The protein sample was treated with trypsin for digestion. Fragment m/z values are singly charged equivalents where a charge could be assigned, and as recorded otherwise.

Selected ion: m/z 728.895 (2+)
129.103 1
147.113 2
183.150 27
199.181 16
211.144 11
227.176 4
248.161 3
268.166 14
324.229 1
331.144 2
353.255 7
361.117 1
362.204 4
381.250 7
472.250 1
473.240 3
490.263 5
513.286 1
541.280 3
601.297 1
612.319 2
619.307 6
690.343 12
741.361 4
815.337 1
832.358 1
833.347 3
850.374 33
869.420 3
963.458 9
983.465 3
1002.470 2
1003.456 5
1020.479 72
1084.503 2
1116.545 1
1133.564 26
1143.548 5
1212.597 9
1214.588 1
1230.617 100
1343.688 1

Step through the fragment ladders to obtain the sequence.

At charge 2+, a precursor m/z of 728.895 gives a neutral mass of 1455.775 Da.

The y ladder begins at 19.018 (water plus a proton) and is read from the C-terminus:
y1 147.113: +128.095 = K
y2 248.161: +101.048 = T
y3 362.204: +114.043 = N
y4 490.263: +128.059 = Q
y5 619.307: +129.044 = E
y6 690.343: +71.036 = A
y7 850.374: +160.031 = C(+57.02)
y8 963.458: +113.084 = L/I
y9 1020.479: +57.021 = G
y10 1133.564: +113.085 = L/I
y11 1230.617: +97.053 = P
Gap from the last y ion to MH+: 226.17 = perhaps L/I + L/I

The b series is read from the N-terminus and starts from a proton (1.007):
b2 227.176: +226.169 = perhaps L/I + L/I
b3 324.229: +97.053 = P

Together the steps give {226.169}PLGLC(cam)AEQNTK, with each open stretch written as its mass. Any L could be I.

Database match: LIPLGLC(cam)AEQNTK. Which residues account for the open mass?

226.169: LI, 226.168 by calculation
Peptide mass: 1455.776 Da (calculated).

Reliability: confident, 99%
Peaks accounted for:
| m/z | ion |
|---|---|
| 129.103 | y1-H2O |
| 147.113 | y1 |
| 183.150 | internal IP-CO |
| 199.181 | a2 |
| 211.144 | internal IP |
| 227.176 | b2 |
| 248.161 | y2 |
| 268.166 | internal PLG |
| 324.229 | b3 |
| 331.144 | internal GLC(cam) |
| 361.117 | internal C(cam)AE |
| 362.204 | y3 |
| 381.250 | internal IPLG |
| 472.250 | y4-H2O |
| 473.240 | y4-NH3 |
| 490.263 | y4 |
| 541.280 | internal PLGLC(cam) |
| 601.297 | y5-H2O |
| 612.319 | internal PLGLC(cam)A |
| 619.307 | y5 |
| 690.343 | y6 |
| 832.358 | y7-H2O |
| 833.347 | y7-NH3 |
| 850.374 | y7 |
| 963.458 | y8 |
| 1002.470 | y9-H2O |
| 1003.456 | y9-NH3 |
| 1020.479 | y9 |
| 1116.545 | y10-NH3 |
| 1133.564 | y10 |
| 1212.597 | y11-H2O |
| 1230.617 | y11 |